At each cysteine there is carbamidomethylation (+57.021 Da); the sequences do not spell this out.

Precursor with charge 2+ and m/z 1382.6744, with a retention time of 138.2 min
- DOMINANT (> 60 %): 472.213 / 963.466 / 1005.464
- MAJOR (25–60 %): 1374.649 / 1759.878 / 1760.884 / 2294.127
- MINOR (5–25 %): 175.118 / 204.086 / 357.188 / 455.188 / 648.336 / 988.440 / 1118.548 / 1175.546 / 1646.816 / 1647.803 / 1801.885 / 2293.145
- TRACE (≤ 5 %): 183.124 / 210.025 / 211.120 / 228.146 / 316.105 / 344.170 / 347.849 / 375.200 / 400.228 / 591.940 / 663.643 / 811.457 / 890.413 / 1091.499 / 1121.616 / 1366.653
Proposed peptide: RAEDGIFTDIPFNIPDVSEMGVWR
Assignment confidence: good
Elemental formula: C124H186N32O38S; Share of listed intensity explained: 80%; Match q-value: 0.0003; From protein: Complement C4 (LOC106573398, A0ABM3EVL7); Residues: 178-201; Neutral mass: 2763.334 Da
Matched peaks: y1 175.12 | b2-NH3 211.12 | b2 228.15 | y2-NH3 344.17 | b3 357.19 | int(FNI) 375.20 | b4-NH3 455.19 | b4 472.21 | y5 648.34 | y8 963.47 | b9-NH3 988.44 | b9 1005.46 | b10 1118.55 | y10 1175.55 | y14 1646.82 | y15 1759.88 | y15 isotope 1760.88 | b16 1801.89 | y20 2293.15

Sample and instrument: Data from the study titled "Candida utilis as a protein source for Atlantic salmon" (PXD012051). Sampled organism(s): Salmo salar. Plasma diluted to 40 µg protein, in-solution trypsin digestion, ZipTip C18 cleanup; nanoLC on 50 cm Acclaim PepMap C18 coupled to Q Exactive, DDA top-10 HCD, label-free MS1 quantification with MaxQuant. Conditions of this sample: material: blood plasma. The proteins had been digested by trypsin. For these measurements the instrument was Q Exactive.